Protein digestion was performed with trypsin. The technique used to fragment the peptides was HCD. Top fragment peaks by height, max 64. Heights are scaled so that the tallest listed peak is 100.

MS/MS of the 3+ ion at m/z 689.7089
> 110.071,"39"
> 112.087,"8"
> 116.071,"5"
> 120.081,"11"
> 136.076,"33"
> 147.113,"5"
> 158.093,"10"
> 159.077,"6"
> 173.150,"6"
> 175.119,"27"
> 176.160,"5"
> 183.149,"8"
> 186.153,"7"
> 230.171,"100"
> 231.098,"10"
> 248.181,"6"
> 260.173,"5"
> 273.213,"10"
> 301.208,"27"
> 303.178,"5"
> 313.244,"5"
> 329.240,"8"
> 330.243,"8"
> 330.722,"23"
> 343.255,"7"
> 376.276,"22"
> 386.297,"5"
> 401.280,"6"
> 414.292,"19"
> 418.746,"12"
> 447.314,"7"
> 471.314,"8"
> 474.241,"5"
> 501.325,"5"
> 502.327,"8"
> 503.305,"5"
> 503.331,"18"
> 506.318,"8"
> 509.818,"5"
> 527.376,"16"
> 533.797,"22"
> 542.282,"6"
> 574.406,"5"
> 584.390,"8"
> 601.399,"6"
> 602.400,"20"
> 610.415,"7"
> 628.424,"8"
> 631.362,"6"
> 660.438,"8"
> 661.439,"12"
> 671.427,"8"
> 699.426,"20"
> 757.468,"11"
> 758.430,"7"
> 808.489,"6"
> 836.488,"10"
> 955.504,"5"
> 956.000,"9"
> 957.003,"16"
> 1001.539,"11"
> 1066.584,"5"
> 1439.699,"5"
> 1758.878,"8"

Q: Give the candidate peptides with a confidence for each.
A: (tmt)-ALLTEEDQYDK(tmt)QR
Probability: 0.99

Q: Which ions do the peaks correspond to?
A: y1 +R (175.119) | y2 +Q (303.178) | y3 +K(tmt) (660.438) | y3^2 (330.722) | y6 +QYD (1066.584) | y6^2 (533.797) | y9 +EED (1439.699) | b1 +(tmt)-A (301.208) | b2 +L (414.292) | b3 +L (527.376) | b4 +T (628.424) | b5 +E (757.468) | b7 +ED (1001.539) | y1-17 (158.093) | y4-17 (758.430) | b4-18 (610.415) | a1 (273.213) | a2 (386.297) | imm(R-17) (112.087) | imm(Y) (136.076) | tag ion (230.171)